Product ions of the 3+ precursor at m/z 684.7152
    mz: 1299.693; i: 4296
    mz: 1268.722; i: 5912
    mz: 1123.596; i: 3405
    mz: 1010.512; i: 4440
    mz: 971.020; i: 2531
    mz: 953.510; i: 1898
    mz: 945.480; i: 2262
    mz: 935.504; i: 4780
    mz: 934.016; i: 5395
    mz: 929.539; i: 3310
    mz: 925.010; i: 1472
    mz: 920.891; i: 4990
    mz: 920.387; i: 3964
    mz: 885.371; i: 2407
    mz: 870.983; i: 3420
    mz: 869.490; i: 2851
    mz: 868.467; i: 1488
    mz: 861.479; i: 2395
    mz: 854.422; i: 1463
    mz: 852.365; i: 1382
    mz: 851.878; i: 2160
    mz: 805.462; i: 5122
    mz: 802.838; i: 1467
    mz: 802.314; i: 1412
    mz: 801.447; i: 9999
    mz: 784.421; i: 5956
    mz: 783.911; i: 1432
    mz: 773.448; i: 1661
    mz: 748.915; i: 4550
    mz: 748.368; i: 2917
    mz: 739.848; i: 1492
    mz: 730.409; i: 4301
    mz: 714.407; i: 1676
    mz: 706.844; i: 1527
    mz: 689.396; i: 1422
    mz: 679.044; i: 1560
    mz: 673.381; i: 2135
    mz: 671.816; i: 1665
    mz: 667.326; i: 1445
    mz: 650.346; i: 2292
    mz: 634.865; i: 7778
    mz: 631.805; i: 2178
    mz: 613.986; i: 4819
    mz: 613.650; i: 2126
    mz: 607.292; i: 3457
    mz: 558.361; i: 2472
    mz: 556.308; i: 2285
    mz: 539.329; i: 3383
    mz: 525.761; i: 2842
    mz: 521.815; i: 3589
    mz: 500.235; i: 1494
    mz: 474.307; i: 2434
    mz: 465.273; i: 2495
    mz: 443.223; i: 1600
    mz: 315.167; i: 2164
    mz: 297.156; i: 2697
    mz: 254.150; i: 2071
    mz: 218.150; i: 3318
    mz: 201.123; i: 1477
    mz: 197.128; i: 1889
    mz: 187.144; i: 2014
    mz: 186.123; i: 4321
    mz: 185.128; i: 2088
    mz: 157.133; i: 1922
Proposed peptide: GKEQIEVPELKAGDIGAVAK [99%]
PTMs: none
Monoisotopic mass: 2051.1263 Da
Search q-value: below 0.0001
Protein: Putative translation elongation factor G (CLOSTASPAR_05682, C0D8T3)
Fragment assignments:
mz,ion
218.150,y2
558.361,y6
673.381,y7
730.409,y8
801.447,y9
929.539,y10
465.273,y10^2+
521.815,y11^2+
1268.722,y13
634.865,y13^2+
748.915,y15^2+
805.462,y16^2+
869.490,y17^2+
934.016,y18^2+
186.123,b2
315.167,b3
443.223,b4
556.308,b5
784.421,b7
1010.512,b9
1123.596,b10
868.467,b17^2+
953.510,b19^2+
201.123,y2-NH3
925.010,y18-H2O^2+
297.156,b3-H2O
679.044,precursor-NH3^3+
197.128,internal-VP
500.235,internal-EQIE

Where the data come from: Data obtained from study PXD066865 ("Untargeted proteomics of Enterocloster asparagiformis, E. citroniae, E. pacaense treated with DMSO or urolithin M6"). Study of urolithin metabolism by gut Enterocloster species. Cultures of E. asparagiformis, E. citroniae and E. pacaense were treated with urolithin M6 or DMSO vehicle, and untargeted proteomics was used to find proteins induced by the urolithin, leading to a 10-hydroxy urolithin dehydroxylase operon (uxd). Experimental condition: material: cell lysate; treatment: vehicle (DMSO); time: 4 h. The peptides come from proteins digested with trypsin. The spectra were recorded on Orbitrap Fusion.